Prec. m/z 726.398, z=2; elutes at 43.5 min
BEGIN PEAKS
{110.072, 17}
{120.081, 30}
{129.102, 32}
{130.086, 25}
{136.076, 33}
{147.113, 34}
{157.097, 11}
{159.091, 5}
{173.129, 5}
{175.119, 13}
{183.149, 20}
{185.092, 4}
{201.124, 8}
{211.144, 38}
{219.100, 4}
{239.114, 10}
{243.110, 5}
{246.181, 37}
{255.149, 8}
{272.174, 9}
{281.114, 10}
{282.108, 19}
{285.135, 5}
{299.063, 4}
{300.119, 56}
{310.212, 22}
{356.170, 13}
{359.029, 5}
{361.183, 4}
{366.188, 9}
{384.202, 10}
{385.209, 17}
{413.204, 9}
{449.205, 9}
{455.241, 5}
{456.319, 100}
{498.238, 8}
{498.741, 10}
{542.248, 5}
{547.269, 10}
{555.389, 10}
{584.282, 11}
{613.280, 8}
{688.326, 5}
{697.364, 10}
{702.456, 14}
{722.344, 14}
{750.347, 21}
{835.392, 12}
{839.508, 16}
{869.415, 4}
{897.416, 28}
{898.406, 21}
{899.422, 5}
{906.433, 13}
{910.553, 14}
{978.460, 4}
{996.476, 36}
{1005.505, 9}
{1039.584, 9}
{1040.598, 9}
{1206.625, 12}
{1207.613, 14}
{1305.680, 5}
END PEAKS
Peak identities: 147.113: y1, 246.181: y2, 456.319: y4, 555.389: y5, 702.456: y6, 839.508: y7, 910.553: y8, 1039.584: y9, 185.092: b2, 300.119: b3, 413.204: b4, 542.248: b5, 613.280: b6, 750.347: b7, 897.416: b8, 449.205: b8++, 996.476: b9, 498.741: b9++, 547.269: b10++, 1206.625: b11, 1305.680: b12, 129.102: y1-H2O, 130.086: y1-NH3, 282.108: b3-H2O, 978.460: b9-H2O, 157.097: a2, 385.209: a4, 722.344: a7, 869.415: a8, 183.149: internal PL-CO, 211.144: internal PL, 285.135: internal HF, 310.212: internal VPL, 356.170: internal AHF, 384.202: internal HFV, 455.241: internal AHFV, 110.072: imm(H), 120.081: imm(F)
Putative peptide: PSDLEAHFVPLVK, probability 0.99
Monoisotopic mass: 1450.7820 Da
Explained intensity: 75%
Bonds covered: 11 of 12
Source protein: Serine/threonine-protein phosphatase 2A 65 kDa regulatory subunit A alpha isoform (PPP2R1A, P30153)
Residues: 121-133
Measured neutral mass: 1450.781 Da

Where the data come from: Species: Homo sapiens. Note that fragmentation was by HCD.